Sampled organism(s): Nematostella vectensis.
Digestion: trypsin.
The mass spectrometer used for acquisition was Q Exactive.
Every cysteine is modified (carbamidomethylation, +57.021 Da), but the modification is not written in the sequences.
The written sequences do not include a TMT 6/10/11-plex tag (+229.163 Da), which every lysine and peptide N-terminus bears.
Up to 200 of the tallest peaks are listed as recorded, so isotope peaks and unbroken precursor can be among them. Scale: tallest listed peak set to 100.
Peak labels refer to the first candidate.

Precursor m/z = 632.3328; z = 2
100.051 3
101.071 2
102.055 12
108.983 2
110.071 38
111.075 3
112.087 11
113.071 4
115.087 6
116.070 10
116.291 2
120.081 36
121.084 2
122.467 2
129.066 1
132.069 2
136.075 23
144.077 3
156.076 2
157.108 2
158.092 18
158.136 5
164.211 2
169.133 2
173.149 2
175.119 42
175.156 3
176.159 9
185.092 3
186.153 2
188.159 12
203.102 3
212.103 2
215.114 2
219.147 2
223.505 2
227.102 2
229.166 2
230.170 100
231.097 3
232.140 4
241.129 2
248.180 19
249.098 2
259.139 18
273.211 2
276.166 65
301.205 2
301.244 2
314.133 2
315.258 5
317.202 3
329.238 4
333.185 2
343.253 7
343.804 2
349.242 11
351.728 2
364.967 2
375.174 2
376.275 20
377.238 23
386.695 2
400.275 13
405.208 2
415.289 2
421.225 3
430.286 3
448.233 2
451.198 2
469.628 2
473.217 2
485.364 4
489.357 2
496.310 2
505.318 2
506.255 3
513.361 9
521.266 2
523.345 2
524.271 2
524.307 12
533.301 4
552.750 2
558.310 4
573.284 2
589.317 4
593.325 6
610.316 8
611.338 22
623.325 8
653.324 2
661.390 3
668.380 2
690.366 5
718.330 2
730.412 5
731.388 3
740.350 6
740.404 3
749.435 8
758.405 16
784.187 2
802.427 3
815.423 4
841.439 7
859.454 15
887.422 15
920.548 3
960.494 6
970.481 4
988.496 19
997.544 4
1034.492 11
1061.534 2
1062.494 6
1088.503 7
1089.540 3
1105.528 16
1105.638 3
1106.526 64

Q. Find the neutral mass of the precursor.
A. 1262.651 Da; that is (m/z − 1.00728) times 2.

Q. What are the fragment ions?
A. 175.119 [y(1)], 276.166 [y(2)], 405.208 [y(3)], 506.255 [y(4)], 653.324 [y(5)], 740.350 [y(6)], 887.422 [y(7)], 377.238 [b(1)], 524.307 [b(2)], 611.338 [b(3)], 758.405 [b(4)], 859.454 [b(5)], 988.496 [b(6)], 1089.540 [b(7)], 157.108 [y(1)-H2O], 158.092 [y(1)-NH3], 259.139 [y(2)-NH3], 593.325 [b(3)-H2O], 841.439 [b(5)-H2O], 970.481 [b(6)-H2O], 349.242 [a(1)], 496.310 [a(2)], 730.412 [a(4)], 960.494 [a(6)], 623.325 [precursor-H2O^2], 102.055 [immonium E], 112.087 [immonium R-NH3], 120.081 [immonium F], 230.170 [tag ion], 121.084 [immonium F iso1]

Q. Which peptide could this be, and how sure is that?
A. FFSFTETR
Certainty: 0.99

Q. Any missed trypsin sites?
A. It has none.